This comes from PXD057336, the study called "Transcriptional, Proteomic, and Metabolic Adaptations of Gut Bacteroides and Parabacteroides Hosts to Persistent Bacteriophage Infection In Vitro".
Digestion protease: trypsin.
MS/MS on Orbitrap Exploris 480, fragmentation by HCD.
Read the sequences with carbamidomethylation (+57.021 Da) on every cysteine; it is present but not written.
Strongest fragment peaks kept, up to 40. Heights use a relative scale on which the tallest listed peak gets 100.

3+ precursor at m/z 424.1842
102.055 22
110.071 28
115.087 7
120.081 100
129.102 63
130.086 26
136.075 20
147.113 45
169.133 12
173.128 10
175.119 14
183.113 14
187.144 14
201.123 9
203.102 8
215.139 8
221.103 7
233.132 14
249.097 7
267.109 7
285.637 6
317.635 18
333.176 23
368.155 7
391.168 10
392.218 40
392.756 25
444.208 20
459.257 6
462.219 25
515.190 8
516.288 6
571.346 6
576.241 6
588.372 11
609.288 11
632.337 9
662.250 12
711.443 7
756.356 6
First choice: TEHM(+15.99)FFEGEK, 99%
Modified residues: oxidation on M4; Molecular formula: C56H79N13O19S; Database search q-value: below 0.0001; Observed mass: 1269.531 Da
Interpreted peaks: y1 (147.113), y3 (333.176), y4 (462.219), y5 (609.288), y6 (756.356), b3 (368.155), b4 (515.190), y1-H2O (129.102), y1-NH3 (130.086), y4-H2O (444.208), y9-H2O++ (576.241), b4-H2O++ (249.097), a2 (203.102), internal EH (267.109), imm E (102.055), imm H (110.071), imm F (120.081)